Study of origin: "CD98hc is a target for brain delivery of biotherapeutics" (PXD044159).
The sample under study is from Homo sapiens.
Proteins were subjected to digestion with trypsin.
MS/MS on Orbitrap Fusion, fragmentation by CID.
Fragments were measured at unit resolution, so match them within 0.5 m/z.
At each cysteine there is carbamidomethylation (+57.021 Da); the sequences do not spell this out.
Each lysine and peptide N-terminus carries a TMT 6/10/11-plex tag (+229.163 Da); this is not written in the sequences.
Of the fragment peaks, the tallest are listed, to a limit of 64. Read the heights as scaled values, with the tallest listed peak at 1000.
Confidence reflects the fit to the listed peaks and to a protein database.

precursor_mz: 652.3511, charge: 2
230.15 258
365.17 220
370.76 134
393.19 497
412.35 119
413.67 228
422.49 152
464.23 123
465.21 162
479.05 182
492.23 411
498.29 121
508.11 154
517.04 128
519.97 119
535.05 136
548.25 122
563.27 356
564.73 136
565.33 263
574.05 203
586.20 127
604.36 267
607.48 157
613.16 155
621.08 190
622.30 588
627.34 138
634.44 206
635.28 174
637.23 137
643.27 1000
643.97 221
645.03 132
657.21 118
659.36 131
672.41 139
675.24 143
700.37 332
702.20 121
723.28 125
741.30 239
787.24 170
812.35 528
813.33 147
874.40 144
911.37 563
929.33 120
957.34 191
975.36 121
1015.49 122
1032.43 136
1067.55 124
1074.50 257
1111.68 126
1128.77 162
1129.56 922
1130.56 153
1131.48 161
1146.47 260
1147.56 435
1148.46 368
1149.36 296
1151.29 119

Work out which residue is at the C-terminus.
Arginine, symbol R.

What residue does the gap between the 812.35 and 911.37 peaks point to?
Delta = 99.02; match: valine (V) (residue mass 99.07).

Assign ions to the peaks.
y6 (604.36), y7 (741.30), y8 (812.35), y9 (911.37), b1 (393.19), b2 (492.23), b3 (563.27), b4 (700.37), b9 (1129.56), y6-H2O (586.20), y7-H2O (723.28), a1 (365.17), a2 (464.23), a4 (672.41), precursor-H2O 2+ (643.27), y8 isotope (813.33), b9 isotope (1130.56)

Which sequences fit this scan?
YVAHSGIGDR
Conf.: near certain

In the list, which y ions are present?
y6, y7, y8 and y9.